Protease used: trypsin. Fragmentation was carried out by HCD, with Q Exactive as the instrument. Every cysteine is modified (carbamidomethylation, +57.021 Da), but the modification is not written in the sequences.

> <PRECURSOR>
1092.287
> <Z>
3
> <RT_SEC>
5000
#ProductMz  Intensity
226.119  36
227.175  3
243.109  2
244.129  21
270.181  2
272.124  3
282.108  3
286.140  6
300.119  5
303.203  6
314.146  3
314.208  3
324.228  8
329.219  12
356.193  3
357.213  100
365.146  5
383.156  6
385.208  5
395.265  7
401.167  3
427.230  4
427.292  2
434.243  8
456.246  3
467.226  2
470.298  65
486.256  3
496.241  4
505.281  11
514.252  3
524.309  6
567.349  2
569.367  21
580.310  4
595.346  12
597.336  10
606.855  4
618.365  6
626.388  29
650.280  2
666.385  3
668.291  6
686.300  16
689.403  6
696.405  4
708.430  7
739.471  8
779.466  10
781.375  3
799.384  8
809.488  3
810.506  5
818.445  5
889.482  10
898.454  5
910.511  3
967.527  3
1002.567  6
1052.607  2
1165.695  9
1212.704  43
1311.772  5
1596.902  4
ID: (carb)-SLILVGLAQNLPDSTLGDLVPLIAEALAMGVK
Estimated confidence: 0.90
Lower-ranked matches: none
Mods: carbamylation on the N-terminus
Monoisotopic mass: 3273.8258 Da
Explained intensity: 81%
Backbone bonds with an ion: 20 of 31
Observed mass: 3273.839 Da
Residues whose order the peaks leave open: S1-L2, Q9-N10, P12-L16, G17-L19, P21-L22, G30-K32
Annotated peaks:
226.119 b2-H2O+
227.175 int(LI)
243.109 int(QN)
244.129 b2+
270.181 int(LVG)
272.124 int(AEA)
282.108 int(PDS-H2O)
286.140 int(LGD)
300.119 int(PDS)
303.203 y3+
314.146 int(AQN)
324.228 int(PLI)
329.219 a3+
356.193 int(QNL)
357.213 b3+
385.208 int(GDLV)
395.265 int(PLIA)
401.167 int(PDST)
427.230 int(LAQN)
434.243 y4+
470.298 b4+
505.281 y5+
514.252 int(PDSTL)
524.309 int(PLIAE)
569.367 b5+
595.346 int(PLIAEA)
606.855 y12++
618.365 y6+
626.388 b6+
689.403 y7+
739.471 b7+
810.506 b8+
818.445 y8+
889.482 y9+
1002.567 y10+
1052.607 b10+
1165.695 b11+
1212.704 y12+
1311.772 y13+
1596.902 y16+